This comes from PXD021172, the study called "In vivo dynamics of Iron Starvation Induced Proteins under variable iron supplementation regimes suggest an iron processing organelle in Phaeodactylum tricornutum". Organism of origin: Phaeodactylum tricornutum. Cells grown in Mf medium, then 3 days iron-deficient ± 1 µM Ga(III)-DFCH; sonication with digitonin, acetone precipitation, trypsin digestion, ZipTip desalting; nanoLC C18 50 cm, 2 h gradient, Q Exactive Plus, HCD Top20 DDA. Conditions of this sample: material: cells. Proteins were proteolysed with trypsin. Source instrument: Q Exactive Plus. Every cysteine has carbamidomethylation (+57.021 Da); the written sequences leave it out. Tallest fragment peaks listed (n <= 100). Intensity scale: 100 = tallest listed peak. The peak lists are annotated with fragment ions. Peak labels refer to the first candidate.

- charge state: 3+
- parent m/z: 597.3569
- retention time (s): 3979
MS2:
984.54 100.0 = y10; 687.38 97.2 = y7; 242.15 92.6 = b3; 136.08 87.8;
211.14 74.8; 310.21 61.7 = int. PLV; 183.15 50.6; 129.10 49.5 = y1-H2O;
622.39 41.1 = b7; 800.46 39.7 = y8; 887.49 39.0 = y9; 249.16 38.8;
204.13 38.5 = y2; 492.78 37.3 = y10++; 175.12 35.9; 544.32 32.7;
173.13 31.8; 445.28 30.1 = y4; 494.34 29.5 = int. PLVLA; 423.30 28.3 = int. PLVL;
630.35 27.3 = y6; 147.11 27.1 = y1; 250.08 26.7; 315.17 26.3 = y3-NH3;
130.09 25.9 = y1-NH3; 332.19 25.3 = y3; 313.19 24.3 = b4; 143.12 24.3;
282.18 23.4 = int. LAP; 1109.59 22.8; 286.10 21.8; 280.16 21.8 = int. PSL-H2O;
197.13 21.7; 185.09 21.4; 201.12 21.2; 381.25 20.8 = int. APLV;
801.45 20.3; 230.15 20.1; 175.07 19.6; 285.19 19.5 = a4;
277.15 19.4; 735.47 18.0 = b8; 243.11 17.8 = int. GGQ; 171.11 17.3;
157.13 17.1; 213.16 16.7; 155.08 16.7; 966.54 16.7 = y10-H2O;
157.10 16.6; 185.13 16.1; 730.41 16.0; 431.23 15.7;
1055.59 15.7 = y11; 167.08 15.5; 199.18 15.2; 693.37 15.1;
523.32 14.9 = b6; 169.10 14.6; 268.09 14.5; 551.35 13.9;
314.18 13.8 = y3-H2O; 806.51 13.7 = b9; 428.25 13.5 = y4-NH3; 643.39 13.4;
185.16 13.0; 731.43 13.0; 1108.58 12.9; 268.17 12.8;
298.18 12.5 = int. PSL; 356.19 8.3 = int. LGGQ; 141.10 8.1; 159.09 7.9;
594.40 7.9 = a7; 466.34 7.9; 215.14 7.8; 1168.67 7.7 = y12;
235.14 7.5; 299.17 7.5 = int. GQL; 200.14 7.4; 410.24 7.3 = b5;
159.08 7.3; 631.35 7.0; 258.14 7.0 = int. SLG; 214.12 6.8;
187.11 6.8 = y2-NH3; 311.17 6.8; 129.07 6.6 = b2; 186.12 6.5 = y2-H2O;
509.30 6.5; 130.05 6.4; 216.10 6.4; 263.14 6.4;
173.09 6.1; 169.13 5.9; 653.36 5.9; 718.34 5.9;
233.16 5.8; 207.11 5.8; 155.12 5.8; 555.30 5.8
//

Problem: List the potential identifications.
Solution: AGLAPLVLAPSLGGQLQGK
Confidence: high

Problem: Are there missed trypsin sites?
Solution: None present.

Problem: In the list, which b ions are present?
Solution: b2, b3, b4, b5, b6, b7, b8 and b9.

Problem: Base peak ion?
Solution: m/z: 984.54 | Ion: y10 | Description: the last 10 residues (PSLGGQLQGK), charge 1+

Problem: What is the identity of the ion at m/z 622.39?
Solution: The ion b7 gives the peak at m/z 622.39; it corresponds to the first 7 residues (AGLAPLV), charge 1+.